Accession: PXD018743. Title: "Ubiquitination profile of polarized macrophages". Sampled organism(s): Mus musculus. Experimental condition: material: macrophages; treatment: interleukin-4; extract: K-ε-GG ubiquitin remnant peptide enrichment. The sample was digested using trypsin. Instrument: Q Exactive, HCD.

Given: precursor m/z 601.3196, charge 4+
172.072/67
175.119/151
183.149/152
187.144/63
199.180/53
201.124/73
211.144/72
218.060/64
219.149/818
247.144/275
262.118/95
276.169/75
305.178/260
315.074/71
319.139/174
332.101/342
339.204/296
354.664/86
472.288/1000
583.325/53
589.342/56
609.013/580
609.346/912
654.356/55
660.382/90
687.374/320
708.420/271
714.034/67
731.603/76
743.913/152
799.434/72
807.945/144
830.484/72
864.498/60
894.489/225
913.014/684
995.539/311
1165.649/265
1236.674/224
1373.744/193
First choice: VFNGC(cam)PLQIHAAVTWVHPVTR
Reliability: secure
Error: +0.6 ppm
Ions assigned:
int. NG	172.072
y1	175.119
int. PL-CO	183.149
int. VT	201.124
int. PL	211.144
int. GC(cam)	218.060
a2	219.149
b2	247.144
int. FN	262.118
y2	276.169
y5++	305.178
int. FNG	319.139
int. NGC(cam)	332.101
int. PLQ	339.204
y4	472.288
y10++	583.325
int. PLQIH	589.342
y16+++	609.013
y5	609.346
int. PLQIHA	660.382
y12++	687.374
y6	708.420
y13++	743.913
y14-NH3++	799.434
y14++	807.945
y15++	864.498
y7	894.489
y16++	913.014
y8	995.539
y10	1165.649
y11	1236.674
y12	1373.744